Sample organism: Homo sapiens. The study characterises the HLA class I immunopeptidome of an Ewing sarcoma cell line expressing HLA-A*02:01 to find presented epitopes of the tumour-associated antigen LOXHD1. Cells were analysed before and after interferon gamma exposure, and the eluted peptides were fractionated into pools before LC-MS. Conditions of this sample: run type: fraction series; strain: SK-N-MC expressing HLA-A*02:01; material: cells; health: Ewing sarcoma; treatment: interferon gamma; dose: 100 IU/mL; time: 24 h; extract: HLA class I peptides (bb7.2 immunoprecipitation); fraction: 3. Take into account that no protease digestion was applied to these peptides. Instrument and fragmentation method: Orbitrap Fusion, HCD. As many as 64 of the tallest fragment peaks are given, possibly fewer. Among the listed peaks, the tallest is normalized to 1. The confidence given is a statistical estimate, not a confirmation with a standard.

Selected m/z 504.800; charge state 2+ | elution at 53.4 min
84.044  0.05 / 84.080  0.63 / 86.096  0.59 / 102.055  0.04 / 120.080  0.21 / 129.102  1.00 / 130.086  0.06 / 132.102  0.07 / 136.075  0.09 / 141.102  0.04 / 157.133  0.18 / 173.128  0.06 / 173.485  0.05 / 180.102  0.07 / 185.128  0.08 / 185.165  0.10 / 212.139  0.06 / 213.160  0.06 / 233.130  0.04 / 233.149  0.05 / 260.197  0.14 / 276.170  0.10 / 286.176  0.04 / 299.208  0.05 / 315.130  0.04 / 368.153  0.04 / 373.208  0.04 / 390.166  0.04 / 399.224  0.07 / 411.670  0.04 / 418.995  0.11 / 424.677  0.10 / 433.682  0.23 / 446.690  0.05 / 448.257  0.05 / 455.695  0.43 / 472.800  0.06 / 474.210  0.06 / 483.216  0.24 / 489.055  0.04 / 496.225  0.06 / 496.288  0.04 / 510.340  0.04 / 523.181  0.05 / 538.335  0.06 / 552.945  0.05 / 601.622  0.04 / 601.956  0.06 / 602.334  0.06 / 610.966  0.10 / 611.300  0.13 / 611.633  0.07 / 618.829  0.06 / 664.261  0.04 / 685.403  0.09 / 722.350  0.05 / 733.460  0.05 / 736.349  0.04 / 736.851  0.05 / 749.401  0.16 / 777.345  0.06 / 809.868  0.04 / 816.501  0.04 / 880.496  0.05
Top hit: KM(ox)LGGVFKI
Conf.: 0.99
Mods: oxidation on M2
Elemental formula: C47H81N11O11S
Measured neutral mass: 1007.585 Da
Order taken from the database: L3-V6
Annotation:
* 84.080 = immonium K-NH3
* 86.096 = immonium L/I
* 120.080 = immonium F
* 132.102 = y1
* 212.139 = b2-CH4SO
* 260.197 = y2
* 472.800 = precursor-CH4SO^2
* 496.288 = precursor-NH3^2
* 538.335 = b6-CH4SO
* 602.334 = b6
* 685.403 = b7-CH4SO
* 733.460 = y7
* 749.401 = b7
* 816.501 = y8-CH4SO
* 880.496 = y8